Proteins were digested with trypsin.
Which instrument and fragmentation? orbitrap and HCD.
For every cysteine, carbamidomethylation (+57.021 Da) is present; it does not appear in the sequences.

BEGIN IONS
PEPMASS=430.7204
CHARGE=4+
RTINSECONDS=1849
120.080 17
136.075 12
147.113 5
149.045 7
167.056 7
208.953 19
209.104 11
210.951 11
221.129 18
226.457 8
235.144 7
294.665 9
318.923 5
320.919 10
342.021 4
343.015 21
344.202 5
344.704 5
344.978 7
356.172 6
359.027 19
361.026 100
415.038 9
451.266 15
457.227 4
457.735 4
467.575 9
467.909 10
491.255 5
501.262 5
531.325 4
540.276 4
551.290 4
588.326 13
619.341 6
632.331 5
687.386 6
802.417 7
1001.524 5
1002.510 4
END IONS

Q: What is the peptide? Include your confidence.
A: TFAHYVAQDVHYLR
Assignment confidence: 99%

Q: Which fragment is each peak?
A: 120.080 [imm(F)], 136.075 [imm(Y)], 221.129 [a2], 294.665 [y4^2], 344.202 [y5^2], 356.172 [internal FAH], 451.266 [y3], 457.227 [b4], 467.575 [y11^3], 467.909 [y11^3 isotope], 491.255 [y12^3], 501.262 [y8^2], 540.276 [y13^3], 588.326 [y4], 632.331 [y10^2], 687.386 [y5], 802.417 [y6], 1001.524 [y8]

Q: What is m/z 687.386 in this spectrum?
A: What appears at m/z 687.386 is y5, namely the last 5 residues (VHYLR), charge 1+.